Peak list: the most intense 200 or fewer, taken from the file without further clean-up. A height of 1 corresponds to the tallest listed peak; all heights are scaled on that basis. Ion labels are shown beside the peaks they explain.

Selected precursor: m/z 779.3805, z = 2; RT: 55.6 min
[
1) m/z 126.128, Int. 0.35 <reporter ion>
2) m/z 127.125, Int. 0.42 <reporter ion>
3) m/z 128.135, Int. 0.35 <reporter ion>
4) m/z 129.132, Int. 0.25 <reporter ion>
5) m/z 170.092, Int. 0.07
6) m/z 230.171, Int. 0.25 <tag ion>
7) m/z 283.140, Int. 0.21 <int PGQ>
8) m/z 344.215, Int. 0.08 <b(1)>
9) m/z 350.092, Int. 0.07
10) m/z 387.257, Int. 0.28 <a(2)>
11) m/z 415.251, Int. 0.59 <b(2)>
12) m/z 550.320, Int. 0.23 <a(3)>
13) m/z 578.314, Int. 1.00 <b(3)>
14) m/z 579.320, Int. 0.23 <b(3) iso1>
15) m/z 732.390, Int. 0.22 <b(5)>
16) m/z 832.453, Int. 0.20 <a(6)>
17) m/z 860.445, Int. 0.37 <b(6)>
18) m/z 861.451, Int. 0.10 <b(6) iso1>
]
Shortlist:
1) (tmt)-NAYPGQISSNMF	0.80
Measured neutral mass: 1556.746 Da

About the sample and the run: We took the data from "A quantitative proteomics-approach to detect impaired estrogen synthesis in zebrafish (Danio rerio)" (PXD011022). Sampled organism(s): Danio rerio. Experimental condition: material: liver; time: 21 days exposure. Digestion: trypsin. Acquired on Q Exactive.